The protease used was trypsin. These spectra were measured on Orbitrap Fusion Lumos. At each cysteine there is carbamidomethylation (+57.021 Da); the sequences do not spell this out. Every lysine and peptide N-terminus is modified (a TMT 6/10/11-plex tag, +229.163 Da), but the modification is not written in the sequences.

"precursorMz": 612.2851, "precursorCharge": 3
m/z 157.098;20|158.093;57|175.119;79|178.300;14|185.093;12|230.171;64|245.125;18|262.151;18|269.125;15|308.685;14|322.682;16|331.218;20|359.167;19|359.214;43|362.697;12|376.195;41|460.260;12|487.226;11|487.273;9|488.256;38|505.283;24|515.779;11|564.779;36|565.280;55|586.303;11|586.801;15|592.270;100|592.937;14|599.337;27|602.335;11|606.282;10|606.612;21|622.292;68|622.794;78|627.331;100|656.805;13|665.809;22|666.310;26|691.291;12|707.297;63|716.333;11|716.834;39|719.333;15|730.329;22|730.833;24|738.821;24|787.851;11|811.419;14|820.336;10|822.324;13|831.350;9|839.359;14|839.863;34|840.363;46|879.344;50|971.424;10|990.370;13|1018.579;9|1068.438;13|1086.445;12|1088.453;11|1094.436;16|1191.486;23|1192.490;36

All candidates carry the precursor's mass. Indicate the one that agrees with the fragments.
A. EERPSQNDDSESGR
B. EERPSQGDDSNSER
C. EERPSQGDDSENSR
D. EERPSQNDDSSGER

C, EERPSQGDDSENSR. Ion matches (b and y): 8 for A, 14 for B, 17 for C and 8 for D.

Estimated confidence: very strong, 99%
Ions assigned: 157.098: int(PS-CO), 158.093: y1-NH3+, 175.119: y1+, 185.093: int(PS), 230.171: intact tag, 245.125: y2-NH3+, 262.151: y2+, 322.682: b3++, 331.218: a1+, 359.167: y3-NH3+, 359.214: b1+, 362.697: b4-NH3++, 376.195: y3+, 460.260: a2+, 487.226: y4-H2O+, 488.256: b2+, 564.779: b8++, 592.270: y5+, 606.282: prec-H2O+++, 606.612: prec-NH3+++, 622.292: b9++, 622.794: b9++ 13C, 627.331: b3-NH3+, 656.805: b10-H2O++, 665.809: b10++, 666.310: b10++ 13C, 707.297: y6+, 730.329: b11++, 730.833: b11++ 13C, 738.821: y13++, 811.419: b5-NH3+, 822.324: y7+, 879.344: y8+, 990.370: y9-NH3+, 1094.436: y10+, 1191.486: y11+